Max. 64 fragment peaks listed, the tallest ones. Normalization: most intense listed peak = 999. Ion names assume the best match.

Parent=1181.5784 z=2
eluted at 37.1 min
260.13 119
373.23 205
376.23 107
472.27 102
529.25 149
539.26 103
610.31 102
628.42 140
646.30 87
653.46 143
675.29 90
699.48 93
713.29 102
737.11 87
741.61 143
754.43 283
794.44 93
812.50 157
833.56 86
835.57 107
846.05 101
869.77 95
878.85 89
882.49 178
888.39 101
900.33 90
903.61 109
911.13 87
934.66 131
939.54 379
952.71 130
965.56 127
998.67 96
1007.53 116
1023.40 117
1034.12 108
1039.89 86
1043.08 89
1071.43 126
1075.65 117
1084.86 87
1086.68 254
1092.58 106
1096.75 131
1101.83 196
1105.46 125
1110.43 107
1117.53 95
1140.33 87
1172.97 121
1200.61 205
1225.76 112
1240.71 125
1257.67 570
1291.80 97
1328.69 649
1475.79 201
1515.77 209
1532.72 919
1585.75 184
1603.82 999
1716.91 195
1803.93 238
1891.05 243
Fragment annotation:
y4: 376.23
y5: 539.26
y6: 653.46
y7: 754.43
y8: 882.49
y9: 939.54
y10: 1086.68
y11: 1200.61
y12: 1257.67
y13: 1328.69
y14: 1475.79
y15: 1532.72
y16: 1603.82
y17: 1716.91
y18: 1803.93
y19: 1891.05
y21(2+): 1075.65
b3: 373.23
b4: 472.27
b6: 646.30
y15-NH3: 1515.77
b6-H2O: 628.42
b7-H2O: 741.61
b8-H2O: 812.50
precursor-H2O(2+): 1172.97
Peptide matches:
1. IVC(+57.02)VSSIAGFAGNFGQTNYAASK - firm, 99%
Modified residues: carbamidomethylation on C3
Chemical formula: C104H160N28O33S
Calculated monoisotopic mass: 2361.1423 Da
Error: -0.0 ppm
Matched intensity: 62%
Backbone bonds with an ion: 18 of 22
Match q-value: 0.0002
Observed mass: 2361.142 Da
Stretches of unproven order: I1-V2, A20-K23

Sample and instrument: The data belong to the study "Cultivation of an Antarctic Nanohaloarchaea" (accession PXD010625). Sample details: run type: fraction series; organism: Candidatus Nanohaloarchaeum antarcticus with Halorubrum lacusprofundi (enrichment co-culture); material: cells (whole cell protein extract); extract: SDS-PAGE gel slice, in-gel trypsin digest; fraction: gel slice 52-95 kDa. Proteolytic enzyme: trypsin. For these measurements the instrument was Orbitrap Fusion Lumos. Fragments were measured at unit resolution, so match them within 0.5 m/z.